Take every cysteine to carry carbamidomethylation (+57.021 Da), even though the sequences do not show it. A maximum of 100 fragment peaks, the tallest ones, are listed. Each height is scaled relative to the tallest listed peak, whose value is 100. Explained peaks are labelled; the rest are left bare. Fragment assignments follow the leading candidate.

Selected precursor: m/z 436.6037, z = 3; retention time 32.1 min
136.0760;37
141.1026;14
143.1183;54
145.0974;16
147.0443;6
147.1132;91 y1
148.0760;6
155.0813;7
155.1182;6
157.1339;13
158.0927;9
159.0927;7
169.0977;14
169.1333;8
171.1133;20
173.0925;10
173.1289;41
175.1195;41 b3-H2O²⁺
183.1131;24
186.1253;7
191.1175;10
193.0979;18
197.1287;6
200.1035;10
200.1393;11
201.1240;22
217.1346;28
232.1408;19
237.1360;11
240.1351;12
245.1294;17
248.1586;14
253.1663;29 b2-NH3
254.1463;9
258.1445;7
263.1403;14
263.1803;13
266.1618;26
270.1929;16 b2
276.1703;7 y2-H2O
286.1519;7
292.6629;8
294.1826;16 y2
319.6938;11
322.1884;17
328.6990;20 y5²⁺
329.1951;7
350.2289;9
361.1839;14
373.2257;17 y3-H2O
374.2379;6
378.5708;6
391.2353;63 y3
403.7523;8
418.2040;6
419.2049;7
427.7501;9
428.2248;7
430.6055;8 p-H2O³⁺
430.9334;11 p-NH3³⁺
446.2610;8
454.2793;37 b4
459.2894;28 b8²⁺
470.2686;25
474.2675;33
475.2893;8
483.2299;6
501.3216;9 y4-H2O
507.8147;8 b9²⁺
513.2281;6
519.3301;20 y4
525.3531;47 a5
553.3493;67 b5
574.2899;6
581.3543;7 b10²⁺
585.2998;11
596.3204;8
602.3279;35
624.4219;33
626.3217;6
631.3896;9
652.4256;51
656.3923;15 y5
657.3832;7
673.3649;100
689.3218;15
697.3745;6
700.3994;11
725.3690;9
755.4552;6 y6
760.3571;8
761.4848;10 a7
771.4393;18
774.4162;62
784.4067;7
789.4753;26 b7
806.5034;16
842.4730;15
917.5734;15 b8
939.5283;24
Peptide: IRPSVVHKPFK, very high
PTMs: none
Molecular formula: C62H102N18O13
Mass error: +1.4 ppm
Intensity explained: 34%
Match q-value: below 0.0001
Species: Bombyx mori
Residues the ladder does not order: I1-R2, P3-S4
Apparently also in the isolation window: VTAQLEGR, charge 2, m/z 437.24; its peaks: 201.1240 -> b2; 232.1408 -> y2; 361.1839 -> y3; 474.2675 -> y4; 602.3279 -> y5; 673.3649 -> y6; 774.4162 -> y7

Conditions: The sample under study is from Bombyx mori. Experimental condition: material: whole animal; time: pupa, day 3 post-pupation; stage: pupa. Proteolysis: trypsin. Instrument: Orbitrap Exploris 480; fragmentation: HCD.